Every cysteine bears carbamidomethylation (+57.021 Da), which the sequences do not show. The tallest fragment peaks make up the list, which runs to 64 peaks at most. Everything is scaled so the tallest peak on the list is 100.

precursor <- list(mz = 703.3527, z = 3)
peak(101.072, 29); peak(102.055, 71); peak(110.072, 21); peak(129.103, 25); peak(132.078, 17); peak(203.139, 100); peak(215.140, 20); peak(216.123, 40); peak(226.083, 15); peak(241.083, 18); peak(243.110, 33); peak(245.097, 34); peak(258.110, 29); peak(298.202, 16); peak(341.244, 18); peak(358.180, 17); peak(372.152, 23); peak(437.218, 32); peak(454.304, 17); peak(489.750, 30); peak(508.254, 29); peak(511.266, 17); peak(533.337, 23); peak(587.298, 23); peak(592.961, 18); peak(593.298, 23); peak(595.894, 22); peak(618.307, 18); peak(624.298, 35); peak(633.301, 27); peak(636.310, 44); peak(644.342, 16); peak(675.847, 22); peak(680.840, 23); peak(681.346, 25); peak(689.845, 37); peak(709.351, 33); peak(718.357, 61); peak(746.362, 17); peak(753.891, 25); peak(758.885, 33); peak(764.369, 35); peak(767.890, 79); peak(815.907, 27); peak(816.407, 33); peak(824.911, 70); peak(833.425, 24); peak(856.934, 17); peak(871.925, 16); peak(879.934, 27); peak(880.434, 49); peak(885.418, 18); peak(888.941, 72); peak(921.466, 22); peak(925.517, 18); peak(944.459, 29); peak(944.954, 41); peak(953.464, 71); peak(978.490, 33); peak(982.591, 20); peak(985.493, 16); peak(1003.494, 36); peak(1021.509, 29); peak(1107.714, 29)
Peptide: EGIHAQQKEPM[+15.9949]IGVNQELA
Certainty: good
PTMs: oxidation on M11 | Monoisotopic mass: 2107.0368 Da | Intensity explained: 69% | Cleavages seen: 12 of 18 | From protein: Alpha-S1-casein (CSN1S1, P02662) | Location: 140-158 | Organism: Bos taurus | Specificity: one end was not made by the enzyme
Marked peaks: 101.072 [immonium Q] | 102.055 [a_1] | 110.072 [immonium H] | 203.139 [y_2] | 243.110 [internal-NQ] | 245.097 [internal-PM[+15.9949]] | 258.110 [internal-QE] | 358.180 [internal-PM[+15.9949]I] | 372.152 [internal-NQE] | 437.218 [b_4] | 508.254 [b_5] | 618.307 [b_6-H2O] | 624.298 [b_11-H2O 2+] | 633.301 [b_11 2+] | 636.310 [b_6] | 680.840 [b_12-H2O 2+] | 681.346 [b_12-H2O 2+ isotope] | 689.845 [b_12 2+] | 709.351 [b_13-H2O 2+] | 718.357 [b_13 2+] | 746.362 [b_7-H2O] | 758.885 [b_14-H2O 2+] | 764.369 [b_7] | 767.890 [b_14 2+] | 815.907 [b_15-H2O 2+] | 816.407 [b_15-NH3 2+] | 824.911 [b_15 2+] | 879.934 [b_16-H2O 2+] | 880.434 [b_16-NH3 2+] | 888.941 [b_16 2+] | 944.459 [b_17-H2O 2+] | 944.954 [b_17-NH3 2+] | 953.464 [b_17 2+] | 1003.494 [b_9-H2O] | 1021.509 [b_9]

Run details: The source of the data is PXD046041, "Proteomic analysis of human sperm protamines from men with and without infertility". Biological source: Homo sapiens. Experimental condition: material: sperm; extract: acid-extracted protamines, gel bands of protamine 1 and 2. enzyme=trypsin. Mass spectrometer used: Orbitrap Fusion Lumos.